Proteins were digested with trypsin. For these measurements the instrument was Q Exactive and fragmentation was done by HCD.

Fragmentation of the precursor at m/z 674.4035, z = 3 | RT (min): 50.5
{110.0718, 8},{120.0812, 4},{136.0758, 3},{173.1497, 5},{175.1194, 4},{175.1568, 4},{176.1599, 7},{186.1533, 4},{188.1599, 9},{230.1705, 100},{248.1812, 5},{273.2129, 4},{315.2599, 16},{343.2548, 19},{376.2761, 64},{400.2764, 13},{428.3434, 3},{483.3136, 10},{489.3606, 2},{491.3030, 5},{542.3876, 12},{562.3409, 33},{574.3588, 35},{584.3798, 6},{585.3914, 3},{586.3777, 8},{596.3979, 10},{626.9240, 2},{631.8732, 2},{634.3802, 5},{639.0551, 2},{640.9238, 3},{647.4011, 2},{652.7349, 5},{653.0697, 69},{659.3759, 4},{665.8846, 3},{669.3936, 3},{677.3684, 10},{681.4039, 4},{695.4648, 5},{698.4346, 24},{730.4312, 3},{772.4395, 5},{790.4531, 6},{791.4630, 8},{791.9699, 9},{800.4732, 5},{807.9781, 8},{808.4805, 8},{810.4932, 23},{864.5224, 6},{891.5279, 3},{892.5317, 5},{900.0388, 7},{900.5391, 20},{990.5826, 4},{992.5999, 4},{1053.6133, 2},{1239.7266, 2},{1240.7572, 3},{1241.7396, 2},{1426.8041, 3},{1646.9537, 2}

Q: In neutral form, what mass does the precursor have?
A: From (m/z − 1.00728) × 3 we get 2020.189 Da.

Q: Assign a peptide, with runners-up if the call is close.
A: [+229.1629]-LGM[+15.9949]IVDK[+229.1629]IDADK[+229.1629]
Certainty: almost certain

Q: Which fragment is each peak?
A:
  230.1705 whole tag
  315.2599 a1
  343.2548 b1
  376.2761 y1
  400.2764 b2
  483.3136 b3-CH4SO
  491.3030 y2
  562.3409 y3
  574.3588 y6++
  586.3777 int. DK[+229.1629]I
  596.3979 b4-CH4SO
  631.8732 y7++
  653.0697 prec-CH4SO+++
  677.3684 y4
  681.4039 y8++
  695.4648 b5-CH4SO
  730.4312 b9++
  772.4395 y5-H2O
  790.4531 y5
  810.4932 b6-CH4SO

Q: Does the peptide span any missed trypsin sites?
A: 1 (after K7).

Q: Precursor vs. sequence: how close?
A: Error in ppm: +2.0 (calculated m/z 674.4022).

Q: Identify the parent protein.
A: Calumenin (Calu, Q6XLQ8), residues 73 to 84.

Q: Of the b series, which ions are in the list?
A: b1, b2 and b9.